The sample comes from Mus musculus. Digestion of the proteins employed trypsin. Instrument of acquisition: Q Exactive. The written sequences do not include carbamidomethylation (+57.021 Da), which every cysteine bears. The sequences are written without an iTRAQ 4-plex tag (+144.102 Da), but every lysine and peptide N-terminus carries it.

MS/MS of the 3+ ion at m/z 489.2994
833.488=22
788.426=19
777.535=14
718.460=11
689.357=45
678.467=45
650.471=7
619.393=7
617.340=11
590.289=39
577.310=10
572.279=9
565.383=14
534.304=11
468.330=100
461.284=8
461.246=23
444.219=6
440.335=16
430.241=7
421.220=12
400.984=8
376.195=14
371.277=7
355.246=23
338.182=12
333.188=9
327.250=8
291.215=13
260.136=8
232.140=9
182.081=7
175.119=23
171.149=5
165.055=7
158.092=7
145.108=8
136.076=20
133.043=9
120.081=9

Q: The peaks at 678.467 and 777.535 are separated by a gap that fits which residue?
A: The gap is 99.068, which matches valine (V), residue mass 99.068.

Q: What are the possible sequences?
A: PLIPIVVEQTGR (99%)

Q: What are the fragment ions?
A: 175.119 [y1], 232.140 [y2], 333.188 [y3], 461.246 [y4], 590.289 [y5], 689.357 [y6], 788.426 [y7], 355.246 [b2], 468.330 [b3], 565.383 [b4], 678.467 [b5], 777.535 [b6], 158.092 [y1-17], 444.219 [y4-17], 572.279 [y5-18], 327.250 [a2], 440.335 [a3], 650.471 [a5], 145.108 [tag ion]

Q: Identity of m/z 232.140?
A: The m/z 232.140 peak is y2, meaning the last 2 residues (GR), charge 1+.

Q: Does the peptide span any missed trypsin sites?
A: None present.